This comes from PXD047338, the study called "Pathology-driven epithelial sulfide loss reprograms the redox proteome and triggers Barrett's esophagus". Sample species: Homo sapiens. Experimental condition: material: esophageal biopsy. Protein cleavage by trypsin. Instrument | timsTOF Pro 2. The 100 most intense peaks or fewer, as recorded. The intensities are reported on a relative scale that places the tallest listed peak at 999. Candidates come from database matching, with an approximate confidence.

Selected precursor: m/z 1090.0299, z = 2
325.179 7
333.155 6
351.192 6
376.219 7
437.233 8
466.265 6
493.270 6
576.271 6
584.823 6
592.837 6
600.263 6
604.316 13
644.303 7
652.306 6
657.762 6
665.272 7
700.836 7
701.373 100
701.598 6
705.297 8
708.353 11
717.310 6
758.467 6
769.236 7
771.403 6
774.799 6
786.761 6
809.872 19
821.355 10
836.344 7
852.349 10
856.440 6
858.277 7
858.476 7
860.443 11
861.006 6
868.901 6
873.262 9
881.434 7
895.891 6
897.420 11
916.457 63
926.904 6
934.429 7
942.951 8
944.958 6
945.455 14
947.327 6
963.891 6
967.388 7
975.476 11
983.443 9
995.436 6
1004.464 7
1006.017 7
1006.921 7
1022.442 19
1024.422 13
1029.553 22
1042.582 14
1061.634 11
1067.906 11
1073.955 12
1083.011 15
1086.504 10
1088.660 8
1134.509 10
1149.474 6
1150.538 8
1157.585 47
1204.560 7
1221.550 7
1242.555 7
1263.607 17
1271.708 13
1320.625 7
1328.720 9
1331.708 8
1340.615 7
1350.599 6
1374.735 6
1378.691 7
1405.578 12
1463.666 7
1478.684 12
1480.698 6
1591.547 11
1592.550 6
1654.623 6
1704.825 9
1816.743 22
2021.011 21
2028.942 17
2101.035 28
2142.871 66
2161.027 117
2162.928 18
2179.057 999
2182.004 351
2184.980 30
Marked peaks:
604.316,y5
701.373,y6
916.457,y9
1029.553,y10
1157.585,y12
1704.825,y17
333.155,b3
576.271,b6
852.349,b8
1022.442,b10
1263.607,b13
1320.625,b14
1478.684,b16
705.297,b7-H2O
2179.057,precursor
Likeliest peptide: FGQAATM(ox)EGIGAIGGTPPAFNR
Confidence: 90%
Formula: C95H147N27O30S; Calculated mass: 2178.0528 Da; Error: -3.5 ppm; Explained intensity: 51%; Bond coverage: 10 of 21; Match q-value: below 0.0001; Protein match: Non-POU domain-containing octamer-binding protein (NONO, Q15233); Taxon: Homo sapiens; Precursor neutral mass: 2178.045 Da; Residues whose order the peaks leave open: F1-Q3, M7-E8, G9-I10, G11-A12, G15-T16, P18-R22